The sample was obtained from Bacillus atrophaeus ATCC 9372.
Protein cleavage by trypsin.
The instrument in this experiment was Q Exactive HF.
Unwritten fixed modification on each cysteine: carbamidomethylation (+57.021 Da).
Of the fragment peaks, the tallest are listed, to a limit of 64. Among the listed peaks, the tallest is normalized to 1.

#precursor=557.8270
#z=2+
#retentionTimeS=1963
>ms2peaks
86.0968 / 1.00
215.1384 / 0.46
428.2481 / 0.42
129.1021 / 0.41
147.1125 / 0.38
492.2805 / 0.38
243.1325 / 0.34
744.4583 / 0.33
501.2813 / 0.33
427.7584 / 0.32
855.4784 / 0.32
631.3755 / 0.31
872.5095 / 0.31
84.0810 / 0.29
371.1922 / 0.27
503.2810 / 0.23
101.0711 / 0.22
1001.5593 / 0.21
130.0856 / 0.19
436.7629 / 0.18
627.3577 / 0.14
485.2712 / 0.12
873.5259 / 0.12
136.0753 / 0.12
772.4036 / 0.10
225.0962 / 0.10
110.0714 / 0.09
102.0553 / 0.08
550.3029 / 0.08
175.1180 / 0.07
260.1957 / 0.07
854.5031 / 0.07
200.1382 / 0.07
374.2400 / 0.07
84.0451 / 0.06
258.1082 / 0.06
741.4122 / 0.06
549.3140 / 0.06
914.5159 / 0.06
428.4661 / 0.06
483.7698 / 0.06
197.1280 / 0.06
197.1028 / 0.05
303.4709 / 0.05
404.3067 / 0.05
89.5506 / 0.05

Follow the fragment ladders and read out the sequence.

The precursor m/z of 557.8270 at charge 2+ translates to a neutral mass of 1113.639 Da.

y ions in order from the C-terminus, measured from water plus a proton (19.018):
y1 147.1125: +128.0947 = K
y2 260.1957: +113.0832 = L/I
y3 374.2400: +114.0443 = N
y4 503.2810: +129.0410 = E
y5 631.3755: +128.0945 = K
y6 744.4583: +113.0828 = L/I
y7 872.5095: +128.0512 = Q
y8 1001.5593: +129.0498 = E
Last y -> MH+ (whole peptide): 113.09 = L/I

b-ion ladder, read starting at the N-terminus, from a single proton (1.007):
b2 243.1325: +242.1252 = a gap, perhaps E + L/I, or K + N
b3 371.1922: +128.0597 = Q
b? 741.4122: +370.2200 = a gap, not read here
Delta mass, final b ion to full peptide (MH+ minus water): 355.22 = a gap, not read here

The matched peptide is IEQLKENIK, calculated mass 1113.639 Da. Caveat: nothing in these steps tells L from I.

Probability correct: 99%
Explained peaks: 84.0451: immonium E-H2O; 84.0810: immonium K-NH3; 86.0968: immonium L/I; 101.0711: immonium Q; 102.0553: immonium E; 129.1021: y(1)-H2O; 130.0856: y(1)-NH3; 147.1125: y(1); 215.1384: a(2); 243.1325: b(2); 258.1082: internal-EQ; 260.1957: y(2); 371.1922: b(3); 374.2400: y(3); 427.7584: y(7)-H2O²⁺; 428.2481: y(7)-NH3²⁺; 436.7629: y(7)²⁺; 485.2712: y(4)-H2O; 492.2805: y(8)-H2O²⁺; 501.2813: y(8)²⁺; 503.2810: y(4); 549.3140: precursor-NH3²⁺; 631.3755: y(5); 741.4122: b(6); 744.4583: y(6); 854.5031: y(7)-H2O; 872.5095: y(7); 1001.5593: y(8)